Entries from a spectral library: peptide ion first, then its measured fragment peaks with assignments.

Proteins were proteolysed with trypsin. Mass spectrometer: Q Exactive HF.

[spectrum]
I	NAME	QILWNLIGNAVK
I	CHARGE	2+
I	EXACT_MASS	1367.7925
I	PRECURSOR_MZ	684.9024
Mass      Abundance annotation
-----------------------------
111.026   4
120.080   10
129.065   11
129.102   9         y1-H2O
130.086   7         y1-NH3
136.075   6
147.112   14        y1
149.044   9
150.044   4
159.091   32        imm W
167.055   17
169.133   16
175.118   7
183.149   7
187.087   4
196.144   16
197.127   26
199.180   17
206.029   10
207.014   4
210.025   6
211.142   7
214.154   46        a2
217.132   15
221.084   17
222.084   7
224.041   18
224.138   10        b2-H2O
225.042   32
226.042   11
227.174   4
239.094   36
241.089   5
241.153   5
242.148   20        b2
243.108   6         int. GNA
245.127   26
246.180   6         y2
264.002   5
265.959   6
285.009   12
299.059   18
301.129   6
313.114   4
317.216   6         y3
326.167   6
326.206   7
328.190   5
337.222   7         b3-H2O
341.019   11
341.215   19        int. NLI
342.018   14
355.069   50
355.231   7         b3
356.990   12
357.067   9
358.213   4
359.027   100
361.025   26
374.080   6
384.149   4
388.961   6
414.212   13        int. LWN
418.992   6
419.992   9
425.234   6
429.087   31
430.088   45
431.085   12
431.258   6         y4
460.981   17
474.246   10
478.011   52
479.008   5
488.279   29        y5
506.282   5
515.222   21
524.285   4         b4-NH3
587.336   5
601.366   15        y6
638.343   4
675.890   8         precursor-H2O(2+)
714.447   8         y7
750.414   4
751.418   6         b6-NH3
815.445   14
816.438   5
827.432   4
828.489   21        y8
914.511   4
915.505   4
1011.343  4
1011.560  52
1014.574  22        y9
1034.563  4         b9-H2O
1106.614  4
1124.631  9
1127.657  19        y10
1128.631  10
1145.613  7
Conf.: almost certain, 99%

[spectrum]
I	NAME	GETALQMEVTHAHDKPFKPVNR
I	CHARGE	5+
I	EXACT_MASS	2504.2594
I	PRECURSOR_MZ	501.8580
Mass      Abundance annotation
-----------------------------
101.071   27        imm Q
102.055   30        imm E
104.053   20        imm M
110.071   19        imm H
120.081   7         imm F
124.039   19
129.102   34
131.118   15
141.066   54
145.097   60        int. TA-CO
149.044   9
157.133   28        int. AL-CO
159.076   74        a2
167.055   15
167.081   13
173.092   33        int. TA
175.119   13        y1
185.128   7         int. AL
187.071   46        b2
192.068   39
201.124   8         int. VT
209.103   12        int. HA
209.954   17
217.133   9         int. PF-CO
225.123   9
233.095   8         int. ME-CO
239.114   8         int. TH
242.149   23        int. LQ
243.145   23        y4(2+)
245.129   9         int. PF
253.094   6         int. HD
261.091   20        int. ME
270.108   18        b3-H2O
279.082   7
281.051   9
286.176   6         int. TAL
288.119   10        b3
299.061   56
310.152   6         int. THA
313.150   10
341.145   20        b4-H2O
344.979   6
359.027   9
359.156   8         b4
373.223   9         int. KPF
380.131   7
381.135   8
381.185   7         int. HDK
388.231   6         y3
415.036   33
426.236   7
429.253   45        y7(2+)
452.228   6         int. AHDK
454.229   16        b5-H2O
461.189   7         int. HAHD
472.239   10        b5
482.598   25        y12(3+)
485.204   6
485.283   100       y4
493.302   38        y8(2+)
504.759   15
505.012   16
516.280   30        y13(3+)
525.245   7
549.302   23        y14(3+)
550.812   9         y9(2+)
582.288   11        b6-H2O
586.312   26
592.314   23        y15(3+)
613.376   21        y5
619.340   22        y10(2+)
635.997   46        y16(3+)
654.863   27        y11(2+)
661.307   8
667.004   7
667.335   10
672.681   15
672.886   6
673.008   60
678.679   8         y17(3+)
704.692   8
711.349   6
716.373   6         y18(3+)
716.724   6
723.391   19        y12(2+)
760.446   15        y6
766.865   6
773.912   29        y13(2+)
790.345   6
823.451   16        y14(2+)
857.499   48        y7
879.466   7         y15-NH3(2+)
887.969   16        y15(2+)
921.375   8
953.496   16        y16(2+)
953.986   14
954.975   6
985.583   11
1032.412  6
1049.460  6
Conf.: almost certain, 99%

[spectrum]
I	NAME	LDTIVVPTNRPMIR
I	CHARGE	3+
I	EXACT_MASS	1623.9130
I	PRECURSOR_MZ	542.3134
Mass      Abundance annotation
-----------------------------
101.071   5
102.055   3
104.052   2         imm M
106.032   3
110.071   6
112.086   2         imm R-NH3
117.036   3
120.081   8
129.102   18
130.086   8
136.075   8
143.118   2
144.047   3
147.112   19
156.101   7
157.133   5
158.062   4
159.091   3
162.057   4
167.019   5
169.133   9         int. VP-CO
171.113   3
171.148   11        int. VV-CO
175.087   3
175.118   26        y1
178.052   12
180.047   3
183.112   10
184.097   2
185.164   5         int. IV-CO
187.143   25        int. TI-CO
192.068   14
194.063   3
197.128   6         int. VP
199.143   6         int. VV
199.180   2
201.122   18        a2
210.025   8
212.021   5
213.159   7         int. IV
215.138   20        int. TI
217.080   4         int. DT
217.137   4         int. MI-CO
224.039   18
226.036   6
229.117   27        b2
243.133   5
245.131   3         int. MI
246.180   10
284.159   8
286.140   3
298.139   42
298.177   3         int. VPT
300.821   3
312.154   20        b3-H2O
314.205   8         int. TIV
330.166   18        b3
369.212   7
379.232   4
397.198   2
397.245   5         int. VVPT
411.224   4
427.218   5
429.237   4
469.247   2         int. PTNR
475.260   3
484.260   18        y8-NH3(2+)
485.257   3
492.773   47        y8(2+)
516.294   6         y4
525.301   3
533.789   4         y9-NH3(2+)
537.785   2
591.841   100       y10(2+)
594.329   3
613.417   9
629.846   4
648.383   27        y11(2+)
676.888   3
685.358   4
694.367   9
698.906   40        y12(2+)
705.428   4
708.363   5
747.412   13        y13-H2O(2+)
748.907   3
749.885   3
756.422   19        y13(2+)
758.893   12
769.409   3         y6-NH3
774.419   3
828.442   2
839.398   4
870.457   4         y7-NH3
887.489   5         y7
924.510   3
967.511   18        y8-NH3
984.533   8         y8
1008.547  4
1066.564  2
Conf.: almost certain, 99%

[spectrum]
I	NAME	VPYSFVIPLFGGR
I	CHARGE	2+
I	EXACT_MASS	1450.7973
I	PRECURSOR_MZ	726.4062
Mass      Abundance annotation
-----------------------------
104.017   4
120.081   5         imm F
126.054   3
136.075   21        imm Y
143.117   1
169.133   25        a2
169.149   2
171.113   3
175.119   5         y1
181.097   6
197.128   30        b2
197.148   2
199.107   7
199.181   1
210.960   7
211.143   3         int. IP
216.134   2
219.150   1
223.107   1         int. YS-CO
224.040   5
226.118   2
227.175   5
233.127   43        int. PY-CO
235.107   3         int. SF
245.184   2
251.102   4         int. YS
261.122   22        int. PY
278.148   2
284.196   2
289.161   4         y3
294.180   13
299.061   3
312.190   20
316.165   3         int. SFV-H2O
324.186   1
330.145   10        int. PYS-H2O
334.175   5         int. SFV
338.206   2
348.154   23        int. PYS
351.202   5
358.212   2         int. PLF
358.266   2
359.026   2
360.190   5         b3
369.213   10
380.159   4         int. YSF-H2O
397.281   8
398.169   2         int. YSF
407.263   1
419.207   2
425.274   16
429.212   4         b4-H2O
436.227   5         y4
436.289   3
447.217   9
449.219   4
454.300   8
464.287   12
467.228   7
477.211   11
482.295   14
484.133   2
495.221   10        int. PYSF
497.238   4         int. YSFV
538.359   2
548.283   2
549.306   3         y5
556.369   29
566.294   11        a5
567.387   5
576.277   7         b5-H2O
577.374   2
586.330   4
594.289   20        b5
595.381   5
629.341   9         y6-NH3
646.365   100       y6
665.367   4         a6
666.362   2
667.863   2         y12-H2O(2+)
668.360   3         y12-NH3(2+)
676.870   5         y12(2+)
679.375   3
689.361   2
693.356   5         b6
707.369   5         int. PYSFVI
708.381   2
709.396   2
742.414   2         y7-NH3
759.449   43        y7
858.517   42        y8
1005.360  2
1005.584  28        y9
1074.608  2         y10-H2O
1092.615  60        y10
1238.655  2         y11-NH3
1255.369  2
1255.679  37        y11
1258.654  1
1352.716  5
Conf.: almost certain, 99%

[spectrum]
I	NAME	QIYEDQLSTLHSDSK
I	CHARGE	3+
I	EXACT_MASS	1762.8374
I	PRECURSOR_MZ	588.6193
Mass      Abundance annotation
-----------------------------
101.071   19        a1
102.054   5         imm E
110.071   21        imm H
116.070   4
120.080   9
129.066   18
129.102   42        y1-H2O
130.086   14        y1-NH3
133.060   7
136.075   100       imm Y
141.065   7
143.081   4
147.112   19        y1
158.092   4
159.076   4
159.091   4
169.132   9
171.076   4
174.058   6
175.118   20
192.068   29
196.144   21
197.128   45
199.071   4
199.107   4
201.122   4         int. LS
210.797   7
214.154   43        a2
216.133   8         y2-H2O
224.040   18
224.139   14        b2-H2O
225.123   7         b2-NH3
226.036   4
226.119   4
227.065   6
227.101   4
234.144   40        y2
239.114   4
241.129   14
242.150   11        b2
244.092   18        int. DQ
258.156   8
265.117   18        int. YE-CO
270.108   6
279.082   4
293.112   15        int. YE
304.033   10
340.122   8         int. HSD
344.171   4
349.173   4         y3
353.182   5
355.124   9         int. EDQ-H2O
373.133   7         int. EDQ
387.201   6         b3-H2O
400.044   4
408.138   6         int. YED
414.023   12
425.164   4
428.039   12
436.203   18        y4
439.228   6         int. STLH
453.210   4         int. LHSD
453.711   5
466.240   5
494.258   4         y9(2+)
516.245   6         b4-H2O
518.056   5
525.119   5
549.276   4         y10-H2O(2+)
549.775   6         y10-NH3(2+)
553.253   4
554.259   5
555.249   9         y5-H2O
558.325   17
562.841   4
566.318   7
570.315   4
573.261   26        y5
590.310   4
615.803   4         y11(2+)
631.268   14        b5-H2O
634.862   6
641.286   8
648.301   8
671.317   4         y12-H2O(2+)
686.341   6         y6
686.431   4
690.365   4
716.315   6
754.385   4
759.328   18        b6-H2O
785.481   4
787.394   14        y7
817.360   9
818.375   4
856.424   5         y8-H2O
874.424   36        y8
906.416   5
918.505   17
987.505   14        y9
Conf.: almost certain, 99%